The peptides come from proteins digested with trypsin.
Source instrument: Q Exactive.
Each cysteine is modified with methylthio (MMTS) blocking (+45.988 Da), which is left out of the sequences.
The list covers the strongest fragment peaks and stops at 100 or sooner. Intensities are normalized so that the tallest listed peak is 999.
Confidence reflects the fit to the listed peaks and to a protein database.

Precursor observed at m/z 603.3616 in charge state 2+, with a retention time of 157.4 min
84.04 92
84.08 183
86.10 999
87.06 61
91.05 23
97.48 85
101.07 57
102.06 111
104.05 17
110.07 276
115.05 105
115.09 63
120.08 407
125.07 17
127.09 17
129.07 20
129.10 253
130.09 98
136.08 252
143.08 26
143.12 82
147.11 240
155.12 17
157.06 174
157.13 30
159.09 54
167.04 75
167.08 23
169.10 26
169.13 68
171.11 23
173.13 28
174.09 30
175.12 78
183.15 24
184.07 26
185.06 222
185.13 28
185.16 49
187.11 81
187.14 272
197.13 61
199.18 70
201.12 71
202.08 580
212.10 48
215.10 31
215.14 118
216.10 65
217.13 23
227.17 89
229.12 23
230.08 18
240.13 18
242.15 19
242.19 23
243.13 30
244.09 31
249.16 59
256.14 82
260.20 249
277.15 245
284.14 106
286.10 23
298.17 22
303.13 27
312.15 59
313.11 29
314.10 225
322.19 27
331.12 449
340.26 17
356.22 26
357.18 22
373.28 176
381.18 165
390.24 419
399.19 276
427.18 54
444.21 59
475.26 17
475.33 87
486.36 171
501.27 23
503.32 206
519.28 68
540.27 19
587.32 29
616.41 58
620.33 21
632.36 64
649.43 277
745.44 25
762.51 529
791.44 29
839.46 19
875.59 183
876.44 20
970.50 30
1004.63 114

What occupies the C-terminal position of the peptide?
Lysine, K.

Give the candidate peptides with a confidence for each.
1. SNEILYLILK (confidence 99%)

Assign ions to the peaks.
84.04 → immonium E-H2O
84.08 → immonium K-NH3
86.10 → immonium L/I
87.06 → immonium N
102.06 → immonium E
129.10 → y1-H2O
130.09 → y1-NH3
136.08 → immonium Y
147.11 → y1
174.09 → a2
184.07 → b2-H2O
185.06 → b2-NH3
199.18 → int(IL-CO)
202.08 → b2
215.14 → int(EI-CO)
216.10 → int(NE-CO)
227.17 → int(IL)
242.19 → y2-H2O
243.13 → int(EI)
244.09 → int(NE)
249.16 → int(LY-CO)
260.20 → y2
277.15 → int(LY)
303.13 → a3
313.11 → b3-H2O
314.10 → b3-NH3
331.12 → b3
340.26 → int(LIL)
356.22 → int(EIL)
357.18 → int(NEI)
373.28 → y3
390.24 → int(ILY)
427.18 → b4-NH3
444.21 → b4
486.36 → y4
503.32 → int(ILYL)
519.28 → int(EILY)
540.27 → b5-NH3
649.43 → y5
762.51 → y6
875.59 → y7
1004.63 → y8

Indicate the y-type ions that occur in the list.
y1, y2, y3, y4, y5, y6, y7 and y8.